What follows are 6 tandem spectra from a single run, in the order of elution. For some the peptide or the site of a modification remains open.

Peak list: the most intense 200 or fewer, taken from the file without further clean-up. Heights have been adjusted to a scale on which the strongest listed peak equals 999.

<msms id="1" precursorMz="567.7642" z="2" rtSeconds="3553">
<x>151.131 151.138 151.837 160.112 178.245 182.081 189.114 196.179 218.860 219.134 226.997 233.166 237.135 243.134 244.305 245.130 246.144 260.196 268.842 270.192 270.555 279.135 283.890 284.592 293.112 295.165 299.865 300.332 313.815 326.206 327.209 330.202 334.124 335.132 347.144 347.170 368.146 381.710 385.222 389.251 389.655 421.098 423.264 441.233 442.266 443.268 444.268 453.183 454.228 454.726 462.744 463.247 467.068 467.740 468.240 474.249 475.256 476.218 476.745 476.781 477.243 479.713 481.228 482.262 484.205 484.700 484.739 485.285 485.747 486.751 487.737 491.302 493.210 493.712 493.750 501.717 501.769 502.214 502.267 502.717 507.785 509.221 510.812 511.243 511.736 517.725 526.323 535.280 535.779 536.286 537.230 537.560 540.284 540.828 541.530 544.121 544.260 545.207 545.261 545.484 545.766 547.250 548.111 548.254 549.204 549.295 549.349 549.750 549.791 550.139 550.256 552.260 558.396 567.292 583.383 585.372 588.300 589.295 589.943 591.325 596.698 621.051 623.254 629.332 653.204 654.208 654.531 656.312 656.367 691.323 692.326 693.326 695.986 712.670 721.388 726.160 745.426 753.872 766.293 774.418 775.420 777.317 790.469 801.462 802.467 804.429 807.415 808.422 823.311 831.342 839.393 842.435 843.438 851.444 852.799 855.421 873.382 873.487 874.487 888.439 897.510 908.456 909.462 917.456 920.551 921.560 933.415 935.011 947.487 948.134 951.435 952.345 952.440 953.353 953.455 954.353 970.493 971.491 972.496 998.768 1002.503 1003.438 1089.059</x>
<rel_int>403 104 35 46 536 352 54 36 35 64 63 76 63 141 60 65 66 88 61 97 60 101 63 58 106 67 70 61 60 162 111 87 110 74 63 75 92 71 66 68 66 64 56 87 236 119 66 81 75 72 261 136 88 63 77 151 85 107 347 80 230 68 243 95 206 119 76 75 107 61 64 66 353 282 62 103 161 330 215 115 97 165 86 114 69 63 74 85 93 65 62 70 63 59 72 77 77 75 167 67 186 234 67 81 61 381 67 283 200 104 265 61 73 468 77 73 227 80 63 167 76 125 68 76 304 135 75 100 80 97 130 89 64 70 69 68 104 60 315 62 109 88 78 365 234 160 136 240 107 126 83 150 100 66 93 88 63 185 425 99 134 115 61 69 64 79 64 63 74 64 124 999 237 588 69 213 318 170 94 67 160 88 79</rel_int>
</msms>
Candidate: no confident match
Measured neutral mass: 1133.514 Da

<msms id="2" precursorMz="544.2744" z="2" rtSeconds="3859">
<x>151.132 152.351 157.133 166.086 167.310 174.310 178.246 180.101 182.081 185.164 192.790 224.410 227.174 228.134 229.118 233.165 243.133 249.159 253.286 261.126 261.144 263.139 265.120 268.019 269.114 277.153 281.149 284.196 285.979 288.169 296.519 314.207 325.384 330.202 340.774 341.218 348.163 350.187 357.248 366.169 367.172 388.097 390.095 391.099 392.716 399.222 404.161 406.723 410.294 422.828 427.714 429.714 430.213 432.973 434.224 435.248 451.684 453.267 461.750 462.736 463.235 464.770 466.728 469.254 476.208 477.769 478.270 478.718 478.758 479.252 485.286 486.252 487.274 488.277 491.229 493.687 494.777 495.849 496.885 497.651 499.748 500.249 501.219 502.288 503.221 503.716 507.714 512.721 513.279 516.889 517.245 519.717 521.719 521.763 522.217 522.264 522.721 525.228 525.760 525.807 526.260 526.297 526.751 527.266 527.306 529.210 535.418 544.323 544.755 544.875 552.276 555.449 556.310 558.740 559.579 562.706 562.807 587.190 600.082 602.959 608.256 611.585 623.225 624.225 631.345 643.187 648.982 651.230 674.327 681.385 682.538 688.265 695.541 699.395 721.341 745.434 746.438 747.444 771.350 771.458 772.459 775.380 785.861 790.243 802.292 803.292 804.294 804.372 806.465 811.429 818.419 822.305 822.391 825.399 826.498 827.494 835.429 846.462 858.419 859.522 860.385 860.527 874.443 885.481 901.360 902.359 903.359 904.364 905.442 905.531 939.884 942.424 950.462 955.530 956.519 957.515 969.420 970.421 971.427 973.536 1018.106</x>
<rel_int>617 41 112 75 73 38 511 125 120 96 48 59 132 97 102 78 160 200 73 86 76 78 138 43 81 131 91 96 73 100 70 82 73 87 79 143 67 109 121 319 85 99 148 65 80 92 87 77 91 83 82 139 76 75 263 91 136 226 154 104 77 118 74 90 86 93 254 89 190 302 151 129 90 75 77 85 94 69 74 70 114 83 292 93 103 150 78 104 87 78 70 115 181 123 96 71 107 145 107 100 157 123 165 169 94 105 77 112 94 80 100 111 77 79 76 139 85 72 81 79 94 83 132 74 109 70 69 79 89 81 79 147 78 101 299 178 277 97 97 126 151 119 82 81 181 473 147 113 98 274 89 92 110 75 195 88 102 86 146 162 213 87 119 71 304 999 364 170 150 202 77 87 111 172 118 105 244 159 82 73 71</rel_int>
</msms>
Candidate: unknown
Measured neutral mass: 1086.534 Da

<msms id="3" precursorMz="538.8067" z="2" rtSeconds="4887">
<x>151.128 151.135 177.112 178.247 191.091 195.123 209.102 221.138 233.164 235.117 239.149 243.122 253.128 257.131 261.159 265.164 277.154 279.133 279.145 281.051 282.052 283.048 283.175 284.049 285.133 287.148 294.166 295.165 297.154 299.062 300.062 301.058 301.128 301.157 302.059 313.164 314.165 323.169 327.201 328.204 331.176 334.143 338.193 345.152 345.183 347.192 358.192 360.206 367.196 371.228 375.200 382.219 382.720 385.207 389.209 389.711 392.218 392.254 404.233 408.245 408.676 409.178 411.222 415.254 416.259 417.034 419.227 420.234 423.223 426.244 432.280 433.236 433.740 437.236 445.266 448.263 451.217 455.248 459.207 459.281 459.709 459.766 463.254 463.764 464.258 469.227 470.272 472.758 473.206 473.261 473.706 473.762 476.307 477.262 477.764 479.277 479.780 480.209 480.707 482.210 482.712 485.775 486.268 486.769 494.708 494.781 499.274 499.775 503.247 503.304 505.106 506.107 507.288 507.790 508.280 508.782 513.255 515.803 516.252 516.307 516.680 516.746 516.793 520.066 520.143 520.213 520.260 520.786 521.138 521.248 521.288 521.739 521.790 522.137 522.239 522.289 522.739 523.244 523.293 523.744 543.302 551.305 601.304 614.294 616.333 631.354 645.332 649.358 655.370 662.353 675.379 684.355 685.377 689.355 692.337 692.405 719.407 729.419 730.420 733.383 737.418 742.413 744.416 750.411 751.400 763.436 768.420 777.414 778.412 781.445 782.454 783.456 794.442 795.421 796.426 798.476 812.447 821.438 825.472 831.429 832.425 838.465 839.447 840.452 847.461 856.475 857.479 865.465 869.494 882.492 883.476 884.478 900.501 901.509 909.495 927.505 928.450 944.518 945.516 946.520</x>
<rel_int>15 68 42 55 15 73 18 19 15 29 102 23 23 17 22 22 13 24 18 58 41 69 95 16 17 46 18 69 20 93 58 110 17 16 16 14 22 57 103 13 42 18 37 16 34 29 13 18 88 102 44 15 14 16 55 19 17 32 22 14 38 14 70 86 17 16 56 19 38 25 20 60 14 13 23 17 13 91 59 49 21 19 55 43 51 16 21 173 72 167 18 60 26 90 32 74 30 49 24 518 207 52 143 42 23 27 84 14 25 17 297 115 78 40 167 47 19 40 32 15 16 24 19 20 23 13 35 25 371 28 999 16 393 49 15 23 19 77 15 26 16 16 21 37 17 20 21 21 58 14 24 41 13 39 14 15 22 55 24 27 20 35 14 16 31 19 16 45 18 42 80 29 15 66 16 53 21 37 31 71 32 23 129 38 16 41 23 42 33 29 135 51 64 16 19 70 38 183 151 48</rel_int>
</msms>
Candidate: none found
Measured neutral mass: 1075.599 Da

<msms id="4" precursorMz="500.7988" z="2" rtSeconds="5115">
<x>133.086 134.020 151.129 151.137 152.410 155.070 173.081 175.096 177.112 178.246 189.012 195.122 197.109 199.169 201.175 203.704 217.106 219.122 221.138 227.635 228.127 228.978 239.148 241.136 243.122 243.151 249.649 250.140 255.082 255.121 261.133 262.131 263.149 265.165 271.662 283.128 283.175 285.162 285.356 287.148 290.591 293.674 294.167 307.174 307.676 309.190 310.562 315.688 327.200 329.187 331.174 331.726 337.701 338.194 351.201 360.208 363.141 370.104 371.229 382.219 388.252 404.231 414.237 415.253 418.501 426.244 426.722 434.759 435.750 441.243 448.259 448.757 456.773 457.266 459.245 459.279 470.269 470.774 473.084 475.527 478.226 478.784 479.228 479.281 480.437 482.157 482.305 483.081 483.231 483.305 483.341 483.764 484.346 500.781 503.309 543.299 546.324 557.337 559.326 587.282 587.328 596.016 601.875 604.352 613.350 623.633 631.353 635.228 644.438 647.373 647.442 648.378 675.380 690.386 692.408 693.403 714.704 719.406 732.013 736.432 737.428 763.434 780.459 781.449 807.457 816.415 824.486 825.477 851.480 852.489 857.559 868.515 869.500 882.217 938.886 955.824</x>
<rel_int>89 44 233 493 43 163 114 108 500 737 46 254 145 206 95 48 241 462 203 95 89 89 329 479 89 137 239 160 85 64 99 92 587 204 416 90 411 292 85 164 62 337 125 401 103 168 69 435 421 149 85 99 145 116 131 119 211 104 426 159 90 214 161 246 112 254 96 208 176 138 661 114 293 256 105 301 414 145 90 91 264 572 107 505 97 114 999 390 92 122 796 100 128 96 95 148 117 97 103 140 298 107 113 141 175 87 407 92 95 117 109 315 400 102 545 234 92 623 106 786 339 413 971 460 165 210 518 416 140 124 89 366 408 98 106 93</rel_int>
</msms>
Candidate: unidentified
Measured neutral mass: 999.583 Da

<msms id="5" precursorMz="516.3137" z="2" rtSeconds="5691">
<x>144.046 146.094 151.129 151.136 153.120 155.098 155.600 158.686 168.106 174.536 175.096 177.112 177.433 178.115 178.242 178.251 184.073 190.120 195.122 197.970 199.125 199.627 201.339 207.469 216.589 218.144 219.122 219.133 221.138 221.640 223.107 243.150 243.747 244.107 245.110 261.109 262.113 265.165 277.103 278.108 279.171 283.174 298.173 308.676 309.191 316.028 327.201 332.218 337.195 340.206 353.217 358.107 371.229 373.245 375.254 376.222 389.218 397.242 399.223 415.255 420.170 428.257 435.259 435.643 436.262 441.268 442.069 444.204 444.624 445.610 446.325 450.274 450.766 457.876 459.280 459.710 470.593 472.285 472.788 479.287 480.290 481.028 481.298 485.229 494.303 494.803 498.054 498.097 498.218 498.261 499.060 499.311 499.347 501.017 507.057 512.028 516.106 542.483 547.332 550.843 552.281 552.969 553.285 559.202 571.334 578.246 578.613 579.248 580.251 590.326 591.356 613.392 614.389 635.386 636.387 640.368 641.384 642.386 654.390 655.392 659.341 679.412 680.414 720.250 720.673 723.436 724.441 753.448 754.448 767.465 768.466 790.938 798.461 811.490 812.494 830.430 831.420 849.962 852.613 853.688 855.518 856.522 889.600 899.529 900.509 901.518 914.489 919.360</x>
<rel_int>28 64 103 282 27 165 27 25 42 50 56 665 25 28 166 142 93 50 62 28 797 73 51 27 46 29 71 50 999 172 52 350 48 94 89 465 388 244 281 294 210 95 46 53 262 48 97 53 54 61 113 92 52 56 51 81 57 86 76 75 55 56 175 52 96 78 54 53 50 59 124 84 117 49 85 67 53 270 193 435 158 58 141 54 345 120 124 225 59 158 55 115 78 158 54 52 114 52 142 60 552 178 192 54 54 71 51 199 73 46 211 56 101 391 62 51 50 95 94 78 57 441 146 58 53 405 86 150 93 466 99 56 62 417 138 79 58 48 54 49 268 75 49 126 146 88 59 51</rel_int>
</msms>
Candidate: not identified
Measured neutral mass: 1030.613 Da

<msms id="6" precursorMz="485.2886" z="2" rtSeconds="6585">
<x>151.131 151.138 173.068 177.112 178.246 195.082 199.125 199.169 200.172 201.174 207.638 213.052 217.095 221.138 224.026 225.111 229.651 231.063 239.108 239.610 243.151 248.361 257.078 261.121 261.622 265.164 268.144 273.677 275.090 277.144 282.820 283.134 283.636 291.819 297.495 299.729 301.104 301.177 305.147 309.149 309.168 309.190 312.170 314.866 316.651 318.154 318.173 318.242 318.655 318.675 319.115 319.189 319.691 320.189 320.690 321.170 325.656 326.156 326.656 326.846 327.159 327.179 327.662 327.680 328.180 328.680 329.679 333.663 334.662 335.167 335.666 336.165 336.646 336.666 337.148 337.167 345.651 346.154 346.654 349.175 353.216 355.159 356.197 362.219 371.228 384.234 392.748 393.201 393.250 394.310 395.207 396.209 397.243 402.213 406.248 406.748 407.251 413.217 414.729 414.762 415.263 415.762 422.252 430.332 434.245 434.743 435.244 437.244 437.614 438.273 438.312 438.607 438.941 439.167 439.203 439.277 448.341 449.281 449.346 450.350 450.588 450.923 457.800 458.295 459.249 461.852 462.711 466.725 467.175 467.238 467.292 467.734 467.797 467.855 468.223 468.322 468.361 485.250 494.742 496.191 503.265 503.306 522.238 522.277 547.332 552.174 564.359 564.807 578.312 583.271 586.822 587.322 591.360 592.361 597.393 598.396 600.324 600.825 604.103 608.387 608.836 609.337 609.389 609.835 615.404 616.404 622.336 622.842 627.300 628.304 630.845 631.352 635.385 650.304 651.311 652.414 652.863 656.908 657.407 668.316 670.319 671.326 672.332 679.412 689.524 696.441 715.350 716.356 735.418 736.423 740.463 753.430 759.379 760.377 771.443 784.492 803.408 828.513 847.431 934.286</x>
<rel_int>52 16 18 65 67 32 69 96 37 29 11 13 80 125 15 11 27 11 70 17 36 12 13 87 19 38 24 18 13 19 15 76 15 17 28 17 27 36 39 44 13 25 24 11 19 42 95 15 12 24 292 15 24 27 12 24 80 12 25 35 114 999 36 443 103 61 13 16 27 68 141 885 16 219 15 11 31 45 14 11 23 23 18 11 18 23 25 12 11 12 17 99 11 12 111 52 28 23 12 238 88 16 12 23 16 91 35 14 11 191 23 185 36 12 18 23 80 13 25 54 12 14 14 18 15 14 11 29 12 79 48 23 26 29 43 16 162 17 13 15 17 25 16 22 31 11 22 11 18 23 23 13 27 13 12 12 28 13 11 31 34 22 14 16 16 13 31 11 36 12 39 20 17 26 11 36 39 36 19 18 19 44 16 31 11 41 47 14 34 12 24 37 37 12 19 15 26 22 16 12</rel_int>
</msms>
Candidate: no confident match
Measured neutral mass: 968.563 Da

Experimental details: The sample material stems from Homo sapiens. Experimental condition: material: CD34-enriched hematopoietic progenitor cells from mobilized blood; clinical group: benign (no hematological malignancy); extract: HLA class I peptides (W6/32 immunoaffinity); method: nano-LC-MS/MS, Orbitrap Fusion Lumos, CID, positive. Which protease was used? None; the peptides were measured undigested. Fragmentation type: CID.